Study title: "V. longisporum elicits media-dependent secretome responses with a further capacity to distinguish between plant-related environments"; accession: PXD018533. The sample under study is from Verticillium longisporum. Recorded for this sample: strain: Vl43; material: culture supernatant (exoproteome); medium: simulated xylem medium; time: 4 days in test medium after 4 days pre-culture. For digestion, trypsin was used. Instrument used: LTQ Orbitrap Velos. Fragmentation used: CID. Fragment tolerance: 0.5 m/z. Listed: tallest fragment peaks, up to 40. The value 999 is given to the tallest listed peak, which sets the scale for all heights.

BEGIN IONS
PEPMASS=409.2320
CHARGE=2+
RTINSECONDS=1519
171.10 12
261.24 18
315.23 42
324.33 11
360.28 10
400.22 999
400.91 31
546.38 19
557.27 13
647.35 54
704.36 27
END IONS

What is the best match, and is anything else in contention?
LGTWVGGK
Confidence in the match: 0.99

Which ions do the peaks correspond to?
400.22 (prec-H2O++), 647.35 (y6), 315.23 (y6-H2O++), 704.36 (y7), 261.24 (y3), 557.27 (b5), 171.10 (b2)

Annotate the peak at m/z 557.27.
Peak m/z 557.27 -> b5: the first 5 residues (LGTWV), charge 1+.

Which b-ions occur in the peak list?
b2 and b5.